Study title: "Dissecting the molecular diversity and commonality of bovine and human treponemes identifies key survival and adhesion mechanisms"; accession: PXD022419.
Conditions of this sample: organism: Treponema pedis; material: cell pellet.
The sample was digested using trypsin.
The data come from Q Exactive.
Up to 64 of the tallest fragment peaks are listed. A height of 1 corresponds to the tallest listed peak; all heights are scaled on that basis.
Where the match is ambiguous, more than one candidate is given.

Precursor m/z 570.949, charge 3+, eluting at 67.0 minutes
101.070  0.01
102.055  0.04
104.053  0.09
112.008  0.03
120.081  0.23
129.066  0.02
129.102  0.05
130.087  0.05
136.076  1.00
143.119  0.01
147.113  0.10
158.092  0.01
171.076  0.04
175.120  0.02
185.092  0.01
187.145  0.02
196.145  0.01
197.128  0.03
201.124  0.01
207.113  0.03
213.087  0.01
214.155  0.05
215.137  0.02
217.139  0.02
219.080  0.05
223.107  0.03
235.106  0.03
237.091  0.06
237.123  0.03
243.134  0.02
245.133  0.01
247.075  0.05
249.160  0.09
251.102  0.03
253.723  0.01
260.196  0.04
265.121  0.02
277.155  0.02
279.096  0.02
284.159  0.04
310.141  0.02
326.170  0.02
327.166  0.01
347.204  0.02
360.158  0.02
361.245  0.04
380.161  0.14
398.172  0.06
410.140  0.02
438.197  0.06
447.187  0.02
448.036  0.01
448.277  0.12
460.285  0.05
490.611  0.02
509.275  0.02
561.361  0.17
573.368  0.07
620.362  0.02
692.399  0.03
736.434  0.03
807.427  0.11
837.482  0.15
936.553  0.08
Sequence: FSYIETYDMLSTLK
Estimated probability: 99%
PTMs: none
Backbone bonds with an ion: 9 of 13
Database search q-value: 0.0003
Protein match: Pyruvate ferredoxin/flavodoxin oxidoreductase (TPE_0803, S6A867)
Position in protein: 492-505
Neutral mass: 1709.825 Da
Order not shown by the fragments: F1-S2, I4-Y7
Fragment assignments:
102.055 E immonium
104.053 M immonium
120.081 F immonium
129.102 y1-H2O
130.087 y1-NH3
136.076 Y immonium
147.113 y1
201.124 internal LS
207.113 a2
217.139 internal ML-CO
219.080 internal DM-CO
223.107 internal SY-CO
235.106 b2
243.134 internal IE
245.133 internal ML
247.075 internal DM
249.160 internal YI-CO
251.102 internal SY
260.196 y2
277.155 internal YI
279.096 internal YD
360.158 internal DML
361.245 y3
380.161 b3-H2O
398.172 b3
410.140 internal YDM
448.277 y4
561.361 y5
692.399 y6
807.427 y7